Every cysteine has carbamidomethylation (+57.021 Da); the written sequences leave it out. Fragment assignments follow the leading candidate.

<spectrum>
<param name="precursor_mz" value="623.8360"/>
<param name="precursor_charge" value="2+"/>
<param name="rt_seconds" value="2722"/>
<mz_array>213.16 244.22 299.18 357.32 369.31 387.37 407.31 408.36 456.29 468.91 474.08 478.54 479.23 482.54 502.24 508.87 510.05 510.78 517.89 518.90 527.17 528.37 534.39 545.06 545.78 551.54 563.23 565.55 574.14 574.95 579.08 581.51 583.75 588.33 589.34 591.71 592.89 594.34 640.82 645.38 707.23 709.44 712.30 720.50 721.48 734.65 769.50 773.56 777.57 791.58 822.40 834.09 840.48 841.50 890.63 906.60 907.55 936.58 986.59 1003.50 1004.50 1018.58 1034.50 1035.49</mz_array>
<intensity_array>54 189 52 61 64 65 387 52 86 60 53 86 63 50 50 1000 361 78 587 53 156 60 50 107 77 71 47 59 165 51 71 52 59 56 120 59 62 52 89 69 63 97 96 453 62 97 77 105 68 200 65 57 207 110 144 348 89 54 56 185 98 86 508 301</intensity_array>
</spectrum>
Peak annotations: b(2) (213.16) | y(2) (244.22) | y(3) (407.31) | y(3) 13C (408.36) | b(4) (456.29) | y(4) (478.54) | y(9)(2+) (517.89) | b(5) (527.17) | b(5) 13C (528.37) | y(5)-H2O (589.34) | y(6) (720.50) | y(6) 13C (721.48) | b(7) (769.50) | y(7)-H2O (773.56) | y(7) (791.58) | b(8)-H2O (822.40) | b(8) (840.48) | b(8) 13C (841.50) | y(8) (906.60) | y(8) 13C (907.55) | b(9)-NH3 (986.59) | b(9) (1003.50) | b(9) 13C (1004.50) | y(9) (1034.50) | y(9) 13C (1035.49)
Leading candidate: VIQDAIEAYPK
Estimated confidence: 99%
Elemental formula: C57H91N13O18
Mass error: -2.4 ppm
Share of listed intensity explained: 54%
Cleavages seen: 7 of 10
Protein match: Dynein axonemal heavy chain 7 (DNAH7, A0A8V0Y8G8)
Position in protein: 1138-1148
Taxon: Gallus gallus
Residues whose order the peaks leave open: V1-I2, I6-E7, P10-K11

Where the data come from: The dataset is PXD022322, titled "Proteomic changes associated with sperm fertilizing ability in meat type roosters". Sample species: Gallus gallus. Sample conditions: material: spermatozoa. Proteins were subjected to digestion with trypsin. Acquisition instrument: LTQ Orbitrap Velos. Fragment m/z values are accurate only to about 0.5.